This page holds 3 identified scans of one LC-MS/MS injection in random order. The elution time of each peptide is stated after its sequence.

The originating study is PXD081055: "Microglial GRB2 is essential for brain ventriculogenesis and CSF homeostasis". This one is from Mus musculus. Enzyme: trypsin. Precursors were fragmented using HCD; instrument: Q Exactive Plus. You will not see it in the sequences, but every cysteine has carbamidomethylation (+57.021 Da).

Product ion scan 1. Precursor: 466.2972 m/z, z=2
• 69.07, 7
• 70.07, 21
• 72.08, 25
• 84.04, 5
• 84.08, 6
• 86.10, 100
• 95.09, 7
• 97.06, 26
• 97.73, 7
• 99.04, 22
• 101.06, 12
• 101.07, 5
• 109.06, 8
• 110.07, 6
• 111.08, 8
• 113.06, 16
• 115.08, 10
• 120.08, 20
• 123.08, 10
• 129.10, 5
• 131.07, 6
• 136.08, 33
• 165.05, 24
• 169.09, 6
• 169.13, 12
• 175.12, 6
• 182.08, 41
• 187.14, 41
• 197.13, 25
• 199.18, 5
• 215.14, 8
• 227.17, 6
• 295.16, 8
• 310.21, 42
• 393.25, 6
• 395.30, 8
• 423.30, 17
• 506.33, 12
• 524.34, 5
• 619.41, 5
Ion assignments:
- y1 +Y, 182.08
- y2 +L, 295.16
- b2 +TL, 215.14
- b5 +PVL, 524.34
- b2-H2O, 197.13
- b4-H2O, 393.25
- b5-H2O, 506.33
- b6-H2O, 619.41
- a2, 187.14
- int(LL-CO), 199.18
- int(LL), 227.17
- int(LPV), 310.21
- int(LPVL), 423.30
- P immonium, 70.07
- V immonium, 72.08
- L/I immonium, 86.10
- Y immonium, 136.08
Possible sequences: {"TLPVLLLY": "firm, 98%"}
Recorded at 159.4 min

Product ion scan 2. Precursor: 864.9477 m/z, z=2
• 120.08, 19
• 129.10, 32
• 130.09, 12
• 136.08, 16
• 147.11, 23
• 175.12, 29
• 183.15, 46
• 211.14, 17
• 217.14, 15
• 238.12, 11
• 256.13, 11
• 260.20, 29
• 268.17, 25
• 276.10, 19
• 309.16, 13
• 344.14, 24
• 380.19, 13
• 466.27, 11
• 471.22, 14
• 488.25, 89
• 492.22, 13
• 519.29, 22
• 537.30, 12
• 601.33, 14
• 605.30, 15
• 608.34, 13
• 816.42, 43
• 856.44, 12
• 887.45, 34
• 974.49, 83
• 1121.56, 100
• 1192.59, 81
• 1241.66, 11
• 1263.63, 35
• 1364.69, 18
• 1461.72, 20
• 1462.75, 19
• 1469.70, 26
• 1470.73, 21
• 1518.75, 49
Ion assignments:
- y1 +R, 175.12
- y4 +PSE, 488.25
- y5 +I, 601.33
- y7 +SQ, 816.42
- y8 +A, 887.45
- y9 +S, 974.49
- y10 +F, 1121.56
- y11 +A, 1192.59
- y12 +A, 1263.63
- y13 +T, 1364.69
- y14 +P, 1461.72
- y15 +G, 1518.75
- b2 +PL, 211.14
- b3 +G, 268.17
- b5 +PT, 466.27
- b6 +A, 537.30
- b7 +A, 608.34
- b13, 1241.66
- y4-NH3, 471.22
- b6-H2O, 519.29
- a2, 183.15
- p-NH3²⁺, 856.44
- int(GPT-H2O), 238.12
- int(GPT), 256.13
- F immonium, 120.08
Possible sequences: {"PLGPTAAFSASQIPSER": "firm, 99%"}
Recorded at 92.9 min

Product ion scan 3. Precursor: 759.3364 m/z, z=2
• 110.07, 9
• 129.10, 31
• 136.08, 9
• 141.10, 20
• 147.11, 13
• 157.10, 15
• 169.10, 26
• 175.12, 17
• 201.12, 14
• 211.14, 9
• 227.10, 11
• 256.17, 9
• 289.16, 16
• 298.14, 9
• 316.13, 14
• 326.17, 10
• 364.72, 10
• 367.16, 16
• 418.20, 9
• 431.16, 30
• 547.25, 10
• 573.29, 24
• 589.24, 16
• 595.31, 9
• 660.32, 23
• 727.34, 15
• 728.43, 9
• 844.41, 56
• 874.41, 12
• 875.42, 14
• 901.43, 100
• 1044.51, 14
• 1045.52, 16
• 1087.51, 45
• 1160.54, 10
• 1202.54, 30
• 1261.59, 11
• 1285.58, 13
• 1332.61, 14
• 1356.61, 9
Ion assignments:
- y1 +R, 175.12
- y2 +N, 289.16
- y3 +E, 418.20
- y4 +E, 547.25
- y7 +PSL, 844.41
- y8 +G, 901.43
- y9 +W, 1087.51
- y10 +D, 1202.54
- b2 +PA, 169.10
- b3 +M(+15.99), 316.13
- b4 +D, 431.16
- y11-CH4SO, 1285.58
- y12-CH4SO, 1356.61
- b4-CH4SO, 367.16
- a2, 141.10
- p-CH4SO²⁺, 727.34
- int(SL), 201.12
Possible sequences: {"PAM(+15.99)DWGPSLEENR": "firm, 99%"}
Recorded at 68.0 min